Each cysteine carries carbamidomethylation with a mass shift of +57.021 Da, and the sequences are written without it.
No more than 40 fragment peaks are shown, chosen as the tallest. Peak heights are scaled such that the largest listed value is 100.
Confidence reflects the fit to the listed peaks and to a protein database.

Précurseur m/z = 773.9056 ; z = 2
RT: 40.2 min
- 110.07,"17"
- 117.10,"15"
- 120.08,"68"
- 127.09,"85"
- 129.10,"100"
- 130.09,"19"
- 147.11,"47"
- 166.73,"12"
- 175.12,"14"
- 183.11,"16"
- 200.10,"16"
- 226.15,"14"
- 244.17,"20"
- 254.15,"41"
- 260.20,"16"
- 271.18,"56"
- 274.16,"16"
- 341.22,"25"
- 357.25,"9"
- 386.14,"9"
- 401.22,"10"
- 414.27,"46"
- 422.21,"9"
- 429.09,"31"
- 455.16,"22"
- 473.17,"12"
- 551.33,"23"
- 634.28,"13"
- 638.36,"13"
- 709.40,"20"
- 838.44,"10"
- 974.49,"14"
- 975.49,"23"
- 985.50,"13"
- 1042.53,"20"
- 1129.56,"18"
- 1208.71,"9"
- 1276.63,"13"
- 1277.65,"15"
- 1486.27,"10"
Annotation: 147.11 = y1+ | 260.20 = y2+ | 357.25 = y3+ | 414.27 = y4+ | 551.33 = y5+ | 638.36 = y6+ | 709.40 = y7+ | 838.44 = y8+ | 985.50 = y9+ | 1042.53 = y10+ | 1129.56 = y11+ | 1276.63 = y12+ | 271.18 = b2+ | 129.10 = y1-H2O+ | 130.09 = y1-NH3+ | 254.15 = b2-NH3+ | 401.22 = b3-NH3+ | 110.07 = H immonium | 120.08 = F immonium
ID: [Carbamyl]-VKFSGFEASHGPIK (99%)
Matched intensity: 58% | Cleavages seen: 12 of 13 | From protein: Receptor-type tyrosine-protein phosphatase eta (PTPRJ, Q12913) | Residues: 835-848 | Observed mass: 1545.797 Da

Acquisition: The sample was sourced from Homo sapiens. The sample: clinical group: histologically normal; time: adult; material: monocytes; extract: SDS-PAGE gel protein fractionation; method: gel fractionation, LTQ Orbitrap Velos; fraction: 37. Protein cleavage by trypsin. Ion dissociation was performed by HCD.